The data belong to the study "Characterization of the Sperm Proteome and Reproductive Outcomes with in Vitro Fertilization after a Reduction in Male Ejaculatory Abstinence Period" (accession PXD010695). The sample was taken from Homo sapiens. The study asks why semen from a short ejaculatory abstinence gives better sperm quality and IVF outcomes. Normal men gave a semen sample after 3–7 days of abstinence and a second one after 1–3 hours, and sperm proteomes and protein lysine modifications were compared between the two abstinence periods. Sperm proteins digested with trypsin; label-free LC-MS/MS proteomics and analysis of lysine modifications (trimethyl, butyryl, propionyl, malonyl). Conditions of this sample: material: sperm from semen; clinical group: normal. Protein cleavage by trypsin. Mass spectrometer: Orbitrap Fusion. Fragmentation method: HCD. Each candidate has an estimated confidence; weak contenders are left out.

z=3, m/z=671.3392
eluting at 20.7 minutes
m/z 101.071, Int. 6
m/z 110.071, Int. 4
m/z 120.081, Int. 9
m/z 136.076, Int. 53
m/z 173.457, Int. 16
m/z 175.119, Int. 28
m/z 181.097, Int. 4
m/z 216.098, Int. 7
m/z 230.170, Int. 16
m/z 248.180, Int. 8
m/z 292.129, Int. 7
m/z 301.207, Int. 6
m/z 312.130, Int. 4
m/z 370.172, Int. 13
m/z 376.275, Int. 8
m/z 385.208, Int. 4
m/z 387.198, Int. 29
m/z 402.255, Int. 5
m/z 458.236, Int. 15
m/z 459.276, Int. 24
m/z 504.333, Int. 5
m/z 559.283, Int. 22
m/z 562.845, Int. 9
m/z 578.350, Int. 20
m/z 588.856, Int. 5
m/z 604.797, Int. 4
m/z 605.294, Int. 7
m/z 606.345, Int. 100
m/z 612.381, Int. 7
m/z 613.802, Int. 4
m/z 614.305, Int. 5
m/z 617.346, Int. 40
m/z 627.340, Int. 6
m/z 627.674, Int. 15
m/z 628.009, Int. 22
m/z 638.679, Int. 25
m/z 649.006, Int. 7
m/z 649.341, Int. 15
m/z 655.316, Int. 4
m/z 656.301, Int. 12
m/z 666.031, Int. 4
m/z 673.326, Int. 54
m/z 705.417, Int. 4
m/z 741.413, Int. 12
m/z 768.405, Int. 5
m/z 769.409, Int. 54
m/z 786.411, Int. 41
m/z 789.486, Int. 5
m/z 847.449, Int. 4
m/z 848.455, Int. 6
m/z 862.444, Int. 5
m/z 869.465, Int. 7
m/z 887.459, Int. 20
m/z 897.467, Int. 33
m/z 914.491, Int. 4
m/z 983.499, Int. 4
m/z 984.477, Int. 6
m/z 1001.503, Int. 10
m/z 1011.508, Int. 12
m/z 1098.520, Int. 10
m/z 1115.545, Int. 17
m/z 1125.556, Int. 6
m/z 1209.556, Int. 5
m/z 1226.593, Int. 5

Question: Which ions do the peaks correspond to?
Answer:
imm Q 101.071
imm F 120.081
imm Y 136.076
y1 175.119
int. NT 216.098
cleaved tag 230.170
int. YQ 292.129
b1 301.207
y3-NH3 370.172
y3 387.198
b2 402.255
y4 458.236
b3 459.276
y5 559.283
a4 578.350
b4 606.345
y6-H2O 655.316
y6-NH3 656.301
y6 673.326
a5 741.413
y7-H2O 768.405
b5 769.409
y7 786.411
y8 887.459
b6 897.467
y9-H2O 983.499
y9-NH3 984.477
y9 1001.503
b7 1011.508
y10-NH3 1098.520
y10 1115.545
b8 1125.556
b9 1226.593

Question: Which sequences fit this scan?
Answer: {"(tmt)-ATGFYQNNTLNTAPDR": 0.99}

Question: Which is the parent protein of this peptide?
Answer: Piercer of microtubule wall 2 protein (PIERCE2, H3BRN8), residues 93 to 108.